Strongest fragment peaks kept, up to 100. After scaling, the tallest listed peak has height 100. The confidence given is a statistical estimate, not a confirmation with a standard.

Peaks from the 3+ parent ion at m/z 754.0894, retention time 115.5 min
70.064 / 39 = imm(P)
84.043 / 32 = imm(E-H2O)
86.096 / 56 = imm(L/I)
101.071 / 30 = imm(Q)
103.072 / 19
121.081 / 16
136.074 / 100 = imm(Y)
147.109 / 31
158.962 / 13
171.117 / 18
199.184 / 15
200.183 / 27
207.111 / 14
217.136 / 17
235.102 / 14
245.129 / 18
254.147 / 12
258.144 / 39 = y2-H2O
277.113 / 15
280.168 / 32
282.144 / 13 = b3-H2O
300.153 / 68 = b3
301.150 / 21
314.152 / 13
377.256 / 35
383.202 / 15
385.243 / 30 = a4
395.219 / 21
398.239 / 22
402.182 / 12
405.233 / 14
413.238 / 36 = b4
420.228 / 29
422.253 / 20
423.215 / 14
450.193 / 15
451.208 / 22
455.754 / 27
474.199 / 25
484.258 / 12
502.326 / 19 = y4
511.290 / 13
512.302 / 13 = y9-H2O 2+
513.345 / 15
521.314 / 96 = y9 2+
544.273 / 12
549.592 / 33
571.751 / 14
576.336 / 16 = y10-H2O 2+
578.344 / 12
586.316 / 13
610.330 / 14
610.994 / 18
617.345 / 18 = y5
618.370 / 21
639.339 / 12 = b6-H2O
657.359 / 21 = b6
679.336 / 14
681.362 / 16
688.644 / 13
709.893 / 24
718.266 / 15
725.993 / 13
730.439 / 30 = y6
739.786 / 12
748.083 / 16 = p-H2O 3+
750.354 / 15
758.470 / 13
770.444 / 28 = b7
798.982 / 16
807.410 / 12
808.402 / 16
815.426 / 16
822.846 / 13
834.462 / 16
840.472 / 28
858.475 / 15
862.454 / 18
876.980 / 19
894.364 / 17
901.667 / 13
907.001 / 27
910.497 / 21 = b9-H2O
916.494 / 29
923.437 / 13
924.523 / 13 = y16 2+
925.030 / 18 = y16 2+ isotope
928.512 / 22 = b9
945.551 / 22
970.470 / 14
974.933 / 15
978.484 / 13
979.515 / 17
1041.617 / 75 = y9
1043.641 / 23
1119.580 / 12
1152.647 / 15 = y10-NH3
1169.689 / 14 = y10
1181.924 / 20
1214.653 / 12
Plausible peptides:
- IADLPFLSAYQPTIIDLIEK: very strong
Modifications: none | Calculated mass: 2259.2402 Da | Precursor mass error: +2.7 ppm | Intensity explained: 41% | Protein match: Calnexin homolog (L484_004691, W9S9M2) | Residues: 442-461 | Order not shown by the fragments: I1-D3, P5-F6, S8-A9, P12-I14, L17-K20

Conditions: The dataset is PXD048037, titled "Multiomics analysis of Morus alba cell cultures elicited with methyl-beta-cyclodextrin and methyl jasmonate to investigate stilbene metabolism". The sample derives from Morus alba. Morus alba cell suspension cultures were elicited with methyl-beta-cyclodextrin plus methyl jasmonate to study stilbene biosynthesis. Elicited and control cultures were sampled over a time course, and label-free proteomics was run at 24, 48 and 72 hours alongside RNA-seq used to reannotate the genome. Sample details: material: suspension culture cells; extract: total protein, phenol extraction, tryptic digest; time: 24 h. enzyme=trypsin. Precursors were fragmented using CID; instrument: 6550 iFunnel Q-TOF LC/MS.